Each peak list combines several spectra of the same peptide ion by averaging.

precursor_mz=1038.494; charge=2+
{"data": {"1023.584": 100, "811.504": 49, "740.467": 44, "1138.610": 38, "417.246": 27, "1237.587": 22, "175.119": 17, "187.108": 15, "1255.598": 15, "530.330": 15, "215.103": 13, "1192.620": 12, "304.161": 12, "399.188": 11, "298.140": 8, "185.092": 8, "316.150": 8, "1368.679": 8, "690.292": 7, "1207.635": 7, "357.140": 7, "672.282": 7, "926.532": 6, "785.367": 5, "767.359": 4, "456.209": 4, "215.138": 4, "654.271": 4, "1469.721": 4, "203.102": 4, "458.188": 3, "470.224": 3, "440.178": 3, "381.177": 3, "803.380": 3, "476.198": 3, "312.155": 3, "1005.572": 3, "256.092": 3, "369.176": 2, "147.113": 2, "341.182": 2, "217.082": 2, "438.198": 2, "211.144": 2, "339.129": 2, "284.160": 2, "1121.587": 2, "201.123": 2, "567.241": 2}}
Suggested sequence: DVTTGDTLC[+31.9898]DPDAPIILER, probability 99%
Mods: dioxidation on C9; Elemental formula: C86H142N22O35S; Monoisotopic mass: 2074.9729 Da; Matched intensity: 83%; Bonds covered: 13 of 18; Taxon: Escherichia coli; Order taken from the database: D1-V2, T4-T7, P14-I15
Peak annotations:
- 175.119: y1
- 185.092: internal TT-H2O
- 187.108: a2
- 201.123: internal VT
- 203.102: internal TT
- 211.144: internal PI
- 215.103: b2
- 215.138: internal TL
- 217.082: internal DT
- 298.140: b3-H2O
- 304.161: y2
- 316.150: b3
- 381.177: internal PDAP
- 399.188: b4-H2O
- 417.246: y3
- 456.209: b5-H2O
- 530.330: y4
- 672.282: b7-H2O
- 690.292: b7
- 740.467: y6
- 785.367: b8-H2O
- 803.380: b8
- 811.504: y7
- 926.532: y8
- 1005.572: y9-H2O
- 1023.584: y9
- 1121.587: y10-NH3
- 1138.610: y10
- 1255.598: y11-H2O
- 1368.679: y12-H2O
- 1469.721: y13-H2O

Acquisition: Species of origin: Escherichia coli. MS/MS fragmentation: HCD.